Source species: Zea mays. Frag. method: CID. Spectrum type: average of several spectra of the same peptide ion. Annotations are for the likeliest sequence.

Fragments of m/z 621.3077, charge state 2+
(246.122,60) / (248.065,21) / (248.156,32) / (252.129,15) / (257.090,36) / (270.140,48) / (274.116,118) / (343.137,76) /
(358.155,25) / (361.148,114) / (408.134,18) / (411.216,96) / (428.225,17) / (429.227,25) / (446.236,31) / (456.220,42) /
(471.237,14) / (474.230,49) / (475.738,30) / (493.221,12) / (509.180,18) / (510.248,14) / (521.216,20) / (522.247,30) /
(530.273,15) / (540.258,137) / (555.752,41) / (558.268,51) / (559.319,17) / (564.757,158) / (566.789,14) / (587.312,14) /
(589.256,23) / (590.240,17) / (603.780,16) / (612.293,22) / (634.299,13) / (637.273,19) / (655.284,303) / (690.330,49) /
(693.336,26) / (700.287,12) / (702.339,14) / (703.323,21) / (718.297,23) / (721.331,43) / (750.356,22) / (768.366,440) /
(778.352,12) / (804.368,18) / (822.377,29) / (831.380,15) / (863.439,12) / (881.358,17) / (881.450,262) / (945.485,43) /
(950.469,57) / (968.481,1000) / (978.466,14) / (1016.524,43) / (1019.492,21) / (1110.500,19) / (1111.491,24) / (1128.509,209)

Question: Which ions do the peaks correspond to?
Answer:
248.156	y2
411.216	y3
540.258	y4
655.284	y5
768.366	y6
881.450	y7
968.481	y8
1128.509	y9
564.757	y9^2
274.116	b2
361.148	b3
474.230	b4
587.312	b5
702.339	b6
831.380	b7
522.247	y4-H2O
637.273	y5-H2O
750.356	y6-H2O
863.439	y7-H2O
950.469	y8-H2O
475.738	y8-H2O^2
1110.500	y9-H2O
1111.491	y9-NH3
555.752	y9-H2O^2
343.137	b3-H2O
456.220	b4-H2O
246.122	a2
446.236	a4
559.319	a5
612.293	p-H2O^2
248.065	internal C[+57.0215]S
358.155	internal LDE
408.134	internal DEY
429.227	internal SLLD
471.237	internal LLDE
509.180	internal DEYT
521.216	internal LDEY

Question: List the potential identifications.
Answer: LC[+57.0215]SLLDEYTK
Posterior probability: 0.99
Runners-up: nothing close

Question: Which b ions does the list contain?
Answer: b2, b3, b4, b5, b6 and b7.

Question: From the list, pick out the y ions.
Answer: y2, y3, y4, y5, y6, y7, y8 and y9.

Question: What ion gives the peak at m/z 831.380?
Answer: The signal at m/z 831.380 is annotated b7: the first 7 residues (LCSLLDE), charge 1+.

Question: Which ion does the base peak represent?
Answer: The annotation at m/z 968.481 is y8, which stands for the last 8 residues (SLLDEYTK), charge 1+.